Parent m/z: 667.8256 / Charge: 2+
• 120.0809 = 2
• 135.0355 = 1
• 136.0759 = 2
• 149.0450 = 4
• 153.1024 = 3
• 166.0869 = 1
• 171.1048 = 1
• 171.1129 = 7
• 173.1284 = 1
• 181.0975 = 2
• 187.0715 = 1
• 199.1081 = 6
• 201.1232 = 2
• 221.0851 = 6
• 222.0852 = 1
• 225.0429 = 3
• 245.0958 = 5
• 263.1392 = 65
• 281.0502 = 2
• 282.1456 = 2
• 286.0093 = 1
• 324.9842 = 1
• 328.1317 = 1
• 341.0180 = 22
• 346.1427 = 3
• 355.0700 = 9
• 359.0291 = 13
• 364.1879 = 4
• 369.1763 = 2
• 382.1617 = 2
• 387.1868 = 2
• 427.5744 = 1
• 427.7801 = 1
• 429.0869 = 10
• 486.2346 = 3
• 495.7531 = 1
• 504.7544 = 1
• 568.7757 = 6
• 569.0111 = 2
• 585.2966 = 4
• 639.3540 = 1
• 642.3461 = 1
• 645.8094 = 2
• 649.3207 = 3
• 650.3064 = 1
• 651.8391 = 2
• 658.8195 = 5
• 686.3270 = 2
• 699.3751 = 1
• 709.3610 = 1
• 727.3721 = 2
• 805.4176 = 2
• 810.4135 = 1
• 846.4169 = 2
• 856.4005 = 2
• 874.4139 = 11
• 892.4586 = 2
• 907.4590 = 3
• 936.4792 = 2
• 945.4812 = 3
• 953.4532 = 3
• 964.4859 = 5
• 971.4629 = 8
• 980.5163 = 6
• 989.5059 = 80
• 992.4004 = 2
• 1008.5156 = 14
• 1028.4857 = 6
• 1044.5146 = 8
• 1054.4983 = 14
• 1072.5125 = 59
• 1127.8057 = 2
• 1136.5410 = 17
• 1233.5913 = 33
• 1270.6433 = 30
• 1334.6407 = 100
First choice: TPM[Oxidation]PSRPSTTPF
Reliability: very high, 99%
Modifications: oxidation on M3 | Error: +2.3 ppm | Matched intensity: 72% | Backbone bonds with an ion: 9 of 11 | Species: Homo sapiens | Order taken from the database: P7-T9
Assigned peaks: immonium F = 120.08; y(1) = 166.09; a(2) = 171.11; b(2)-H2O = 181.10; b(2) = 199.11; internal-PM[Oxidation] = 245.10; y(2) = 263.14; b(3)-CH4SO = 282.15; b(3)-H2O = 328.13; b(3) = 346.14; y(3) = 364.19; internal-PSTT = 387.19; b(9)^2 = 486.23; y(10)^2 = 568.78; y(6) = 649.32; precursor-H2O^2 = 658.82; b(6) = 686.33; y(7) = 805.42; y(8) = 892.46; b(9)-CH4SO = 907.46; b(9)-H2O = 953.45; b(9) = 971.46; y(9) = 989.51; b(10)-CH4SO = 1008.52; a(10) = 1044.51; b(10)-H2O = 1054.50; b(10) = 1072.51; y(10) = 1136.54; y(11) = 1233.59; precursor = 1334.64

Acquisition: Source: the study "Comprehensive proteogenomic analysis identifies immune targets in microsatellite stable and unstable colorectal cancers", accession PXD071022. In terms of species, the sample is from Homo sapiens. Digestion protocol: none (no protease). Tandem mass spectra were obtained on Orbitrap Ascend.